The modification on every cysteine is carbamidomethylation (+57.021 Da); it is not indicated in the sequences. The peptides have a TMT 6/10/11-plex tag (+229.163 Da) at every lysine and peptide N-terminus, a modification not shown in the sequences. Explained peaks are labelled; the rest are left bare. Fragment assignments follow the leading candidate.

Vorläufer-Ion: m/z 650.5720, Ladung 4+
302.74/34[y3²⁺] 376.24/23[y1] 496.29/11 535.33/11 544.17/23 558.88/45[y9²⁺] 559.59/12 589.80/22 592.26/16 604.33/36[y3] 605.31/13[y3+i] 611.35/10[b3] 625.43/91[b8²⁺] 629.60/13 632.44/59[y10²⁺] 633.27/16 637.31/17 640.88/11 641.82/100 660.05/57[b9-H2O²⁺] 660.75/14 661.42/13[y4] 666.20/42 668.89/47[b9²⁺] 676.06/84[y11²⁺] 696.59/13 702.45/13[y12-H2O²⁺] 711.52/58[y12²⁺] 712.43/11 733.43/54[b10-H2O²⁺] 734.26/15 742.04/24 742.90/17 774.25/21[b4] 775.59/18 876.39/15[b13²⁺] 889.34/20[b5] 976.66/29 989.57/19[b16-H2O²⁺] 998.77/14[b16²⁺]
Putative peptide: YFAYDCEASFPGISTGPMK [0.99]
PTMs: only the fixed ones; Theoretical neutral mass: 2598.2540 Da; Mass error: +1.9 ppm; Matched intensity: 63%; Bonds covered: 11 of 18; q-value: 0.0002; Source protein: Laminin subunit beta-1 (LAMB1, P07942); Position in protein: 165-183; Organism: Homo sapiens; Order taken from the database: Y1-A3, C6-E7, P11-I13, S14-T15, P17-M18

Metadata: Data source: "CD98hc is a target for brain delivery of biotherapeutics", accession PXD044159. The sample was sourced from Homo sapiens. Cleaved with trypsin. The fragmentation method was CID, and the measurements were made on Orbitrap Fusion. Fragment tolerance: 0.5 m/z.